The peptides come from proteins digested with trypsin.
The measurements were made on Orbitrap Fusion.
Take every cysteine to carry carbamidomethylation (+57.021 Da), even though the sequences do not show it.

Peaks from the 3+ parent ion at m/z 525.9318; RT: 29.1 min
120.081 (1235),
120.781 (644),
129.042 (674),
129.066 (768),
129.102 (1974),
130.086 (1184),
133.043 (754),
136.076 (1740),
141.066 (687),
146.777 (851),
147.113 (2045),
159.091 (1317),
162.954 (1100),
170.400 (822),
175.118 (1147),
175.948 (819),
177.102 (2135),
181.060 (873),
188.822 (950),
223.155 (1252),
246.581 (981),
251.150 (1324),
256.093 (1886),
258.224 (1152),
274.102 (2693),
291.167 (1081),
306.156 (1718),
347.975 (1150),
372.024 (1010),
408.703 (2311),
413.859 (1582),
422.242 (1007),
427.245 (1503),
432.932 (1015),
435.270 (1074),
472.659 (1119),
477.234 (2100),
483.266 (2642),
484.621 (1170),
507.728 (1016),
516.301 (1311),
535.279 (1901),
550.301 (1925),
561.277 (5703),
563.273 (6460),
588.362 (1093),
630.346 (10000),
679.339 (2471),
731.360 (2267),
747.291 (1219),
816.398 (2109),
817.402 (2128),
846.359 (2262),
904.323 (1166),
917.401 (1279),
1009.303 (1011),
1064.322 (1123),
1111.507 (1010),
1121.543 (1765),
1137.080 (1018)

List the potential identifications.
GFLHPAHHEDFLR
Reliability: confident
Other contenders: nothing close

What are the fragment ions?
175.118 is y1 | 435.270 is y3 | 550.301 is y4 | 679.339 is y5 | 816.398 is y6 | 408.703 is y6^2+ | 477.234 is y7^2+ | 1121.543 is y9 | 561.277 is y9^2+ | 177.102 is a2 | 306.156 is internal HPA | 120.081 is imm F | 817.402 is y6 13C

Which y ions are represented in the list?
y1, y3, y4, y5, y6, y7 and y9.

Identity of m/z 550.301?
What appears at m/z 550.301 is y4, namely the last 4 residues (DFLR), charge 1+.

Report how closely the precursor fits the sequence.
The calculated m/z comes out at 525.9320, for an error of -0.4 ppm.

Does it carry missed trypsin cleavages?
The peptide contains none.